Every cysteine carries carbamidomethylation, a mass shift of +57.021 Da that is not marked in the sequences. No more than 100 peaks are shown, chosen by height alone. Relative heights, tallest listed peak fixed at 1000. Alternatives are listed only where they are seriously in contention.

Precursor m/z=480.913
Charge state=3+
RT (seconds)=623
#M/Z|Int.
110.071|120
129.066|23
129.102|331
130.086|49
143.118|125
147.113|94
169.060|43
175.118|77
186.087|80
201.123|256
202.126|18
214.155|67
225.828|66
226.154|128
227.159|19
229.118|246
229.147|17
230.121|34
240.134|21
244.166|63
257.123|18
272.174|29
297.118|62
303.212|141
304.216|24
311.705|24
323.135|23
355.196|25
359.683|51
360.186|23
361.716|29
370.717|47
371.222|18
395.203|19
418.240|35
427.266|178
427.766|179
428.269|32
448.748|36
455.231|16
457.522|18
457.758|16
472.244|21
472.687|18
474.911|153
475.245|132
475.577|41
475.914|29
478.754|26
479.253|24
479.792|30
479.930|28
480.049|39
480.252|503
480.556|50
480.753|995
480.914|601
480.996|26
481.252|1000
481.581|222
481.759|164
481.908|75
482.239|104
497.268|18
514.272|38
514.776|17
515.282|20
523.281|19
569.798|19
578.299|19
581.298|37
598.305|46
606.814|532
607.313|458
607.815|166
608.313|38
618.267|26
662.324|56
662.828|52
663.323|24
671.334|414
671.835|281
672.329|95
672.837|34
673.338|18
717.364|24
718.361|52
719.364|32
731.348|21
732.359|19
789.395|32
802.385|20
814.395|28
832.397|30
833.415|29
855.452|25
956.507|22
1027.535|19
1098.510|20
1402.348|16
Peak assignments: 481.252 (p 3+ M+1), 480.914 (p 3+), 606.814 (y11 2+), 607.313 (y11 2+ M+1), 671.334 (y12 2+), 129.102 (y1-H2O), 671.835 (y12 2+ M+1), 201.123 (a2), 229.118 (b2), 481.581 (p 3+ M+2), 607.815 (y11 2+ M+2), 474.911 (p-H2O 3+), 475.245 (p-H2O 3+ M+1), 226.154 (y2-H2O), 147.113 (y1), 186.087 (int. GQ), 244.166 (y2), 662.324 (y12-H2O 2+), 662.828 (y12-H2O 2+ M+1), 130.086 (y1-NH3), 370.717 (y6 2+), 598.305 (y11-NH3 2+), 475.577 (p-H2O 3+ M+2), 514.272 (y9 2+), 608.313 (y11 2+ M+3), 230.121 (b2 M+1), 475.914 (p-H2O 3+ M+3), 361.716 (y6-H2O 2+), 478.754 (y8 2+), 355.196 (y3), 855.452 (y7), 479.253 (y8 2+ M+1), 956.507 (y8), 240.134 (int. KE(-18.01)), 515.282 (y9 2+ M+2), 227.159 (y2-H2O M+1), 1027.535 (y9), 578.299 (y10 2+), 371.222 (y6 2+ M+1), 202.126 (a2 M+1), 497.268 (int. EKKE(-18.01)), 257.123 (int. GQA), 514.776 (y9 2+ M+1)
Top hit: VEGQATDEKKE(-18.01)PK
Match confidence: 60%
Competing matches: VEGQATDE(-18.01)KKEPK (25%)
Same sequence; the site is what is uncertain.

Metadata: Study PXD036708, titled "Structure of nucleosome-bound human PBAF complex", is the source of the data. This one is from Homo sapiens. PBAF (expressed in Expi293F cells) mixed 1:1 with acetylated nucleosome plus ADP-BeF3, cross-linked with DSS, acetone precipitated, reduced, alkylated, trypsin digested, C18 desalted; EASY-nLC, Q Exactive DDA, pLink2 analysis. Conditions of this sample: strain: Expi293F; material: purified recombinant PBAF complex bound to acetylated nucleosome; treatment: DSS cross-linking with ADP-BeF3. The proteins had been digested by trypsin. Instrument: Q Exactive, HCD.